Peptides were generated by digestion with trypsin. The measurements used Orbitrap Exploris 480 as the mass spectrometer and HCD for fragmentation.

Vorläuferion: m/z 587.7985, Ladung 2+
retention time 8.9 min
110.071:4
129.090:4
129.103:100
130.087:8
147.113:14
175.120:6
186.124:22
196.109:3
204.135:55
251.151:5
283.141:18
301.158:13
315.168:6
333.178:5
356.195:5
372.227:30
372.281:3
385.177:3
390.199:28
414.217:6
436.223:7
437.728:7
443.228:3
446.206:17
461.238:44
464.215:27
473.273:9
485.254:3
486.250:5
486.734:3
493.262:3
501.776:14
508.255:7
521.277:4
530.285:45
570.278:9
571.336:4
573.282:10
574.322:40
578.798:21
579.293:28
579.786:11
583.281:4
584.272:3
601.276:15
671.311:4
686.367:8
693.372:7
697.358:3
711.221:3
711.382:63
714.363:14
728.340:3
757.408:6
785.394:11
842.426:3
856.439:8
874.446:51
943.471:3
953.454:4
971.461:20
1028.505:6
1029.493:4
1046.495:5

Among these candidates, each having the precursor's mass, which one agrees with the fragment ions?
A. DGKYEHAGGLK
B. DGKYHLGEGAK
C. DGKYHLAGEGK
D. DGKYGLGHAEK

C, which is DGKYHLAGEGK. Matches among the b and y ions: 8 for A, 12 for B, 18 for C and 8 for D.

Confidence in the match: 0.99
Peak assignments:
immonium H 110.071
y1-H2O 129.103
y1-NH3 130.087
y1 147.113
y2-H2O 186.124
y2 204.135
HL internal 251.151
b3-H2O 283.141
y3-H2O 315.168
y3 333.178
y7²⁺ 356.195
y4 390.199
YHL internal 414.217
a4 436.223
y8²⁺ 437.728
y5-H2O 443.228
b4-H2O 446.206
y5 461.238
b4 464.215
YHLA internal 485.254
GKYH internal 486.250
y9-NH3²⁺ 493.262
y9²⁺ 501.776
y10-H2O²⁺ 521.277
y10²⁺ 530.285
a5 573.282
y6 574.322
prec-H2O²⁺ 578.798
b5 601.276
a6 686.367
y7-H2O 693.372
y7 711.382
b6 714.363
a7 757.408
b7 785.394
b8 842.426
y8-H2O 856.439
y8 874.446
a9 943.471
b9-H2O 953.454
b9 971.461